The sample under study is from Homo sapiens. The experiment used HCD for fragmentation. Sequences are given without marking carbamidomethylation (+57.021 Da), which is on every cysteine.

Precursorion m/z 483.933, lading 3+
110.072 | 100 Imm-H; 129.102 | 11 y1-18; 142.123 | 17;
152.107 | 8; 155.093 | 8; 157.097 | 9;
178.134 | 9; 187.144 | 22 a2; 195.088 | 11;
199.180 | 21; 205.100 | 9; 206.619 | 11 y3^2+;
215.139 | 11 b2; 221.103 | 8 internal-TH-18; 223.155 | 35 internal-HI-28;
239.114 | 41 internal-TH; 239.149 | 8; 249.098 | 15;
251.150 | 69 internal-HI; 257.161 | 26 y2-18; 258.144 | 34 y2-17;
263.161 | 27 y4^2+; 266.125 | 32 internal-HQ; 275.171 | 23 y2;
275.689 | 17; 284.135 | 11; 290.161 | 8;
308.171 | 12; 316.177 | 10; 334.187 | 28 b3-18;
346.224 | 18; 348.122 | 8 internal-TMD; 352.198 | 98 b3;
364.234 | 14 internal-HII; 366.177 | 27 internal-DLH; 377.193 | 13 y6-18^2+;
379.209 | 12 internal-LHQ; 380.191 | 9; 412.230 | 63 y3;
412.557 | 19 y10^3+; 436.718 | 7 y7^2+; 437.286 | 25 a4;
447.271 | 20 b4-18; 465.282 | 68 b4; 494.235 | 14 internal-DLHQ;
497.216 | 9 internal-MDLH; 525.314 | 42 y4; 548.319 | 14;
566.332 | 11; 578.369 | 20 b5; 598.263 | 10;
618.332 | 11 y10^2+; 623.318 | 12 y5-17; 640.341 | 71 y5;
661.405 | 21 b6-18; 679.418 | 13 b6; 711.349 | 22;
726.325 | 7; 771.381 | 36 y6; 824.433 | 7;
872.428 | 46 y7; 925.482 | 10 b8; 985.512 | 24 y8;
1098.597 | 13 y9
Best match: LTHIITMDLHQK
Match probability: 50%
Alternative assignments: LTHLITMDLHQK - 50%
Leucine and isoleucine cannot be told apart here.
Neutral mass: 1448.777 Da